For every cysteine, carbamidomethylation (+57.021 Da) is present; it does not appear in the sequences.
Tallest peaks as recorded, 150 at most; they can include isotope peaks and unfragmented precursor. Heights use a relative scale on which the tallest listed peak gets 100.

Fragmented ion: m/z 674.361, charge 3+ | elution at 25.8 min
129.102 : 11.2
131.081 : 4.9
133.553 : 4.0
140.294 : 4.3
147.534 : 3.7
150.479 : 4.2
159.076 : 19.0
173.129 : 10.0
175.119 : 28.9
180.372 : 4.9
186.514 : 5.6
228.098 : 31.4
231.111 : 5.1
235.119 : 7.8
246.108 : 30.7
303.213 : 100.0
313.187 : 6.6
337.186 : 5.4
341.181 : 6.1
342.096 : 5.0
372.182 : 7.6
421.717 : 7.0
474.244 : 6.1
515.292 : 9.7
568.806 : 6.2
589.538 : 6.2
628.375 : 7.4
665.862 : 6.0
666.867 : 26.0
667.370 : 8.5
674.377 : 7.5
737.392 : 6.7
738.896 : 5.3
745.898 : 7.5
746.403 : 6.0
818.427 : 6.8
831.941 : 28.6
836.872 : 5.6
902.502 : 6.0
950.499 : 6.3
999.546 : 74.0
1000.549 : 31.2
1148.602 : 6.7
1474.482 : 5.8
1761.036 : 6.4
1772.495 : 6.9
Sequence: TGSITAGTPVHPHHLPDKR
Probability: 99%
Lower-ranked matches: none
Modified residues: none; Formula: C88H141N29O26; Calculated mass: 2020.0603 Da; Bonds covered: 12 of 18; Observed mass: 2020.061 Da; Order not shown by the fragments: T1-G2, T5-A6, G7-T8, P9-V10, P16-D17
Peak annotations: y1 175.119, y2 303.213, y4 515.292, y5 628.375, y7 902.502, y8 999.546, y9++ 568.806, y11++ 666.867, y13++ 745.898, y15++ 831.941, b2 159.076, b3 246.108, y13-NH3++ 737.392, b3-H2O 228.098, b4-H2O 341.181, a2 131.081, internal HP 235.119, y11++ iso1 667.370, y13++ iso1 746.403, y8 iso1 1000.549

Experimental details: Proteins were cut into peptides with trypsin. Note that the instrument was Orbitrap Fusion.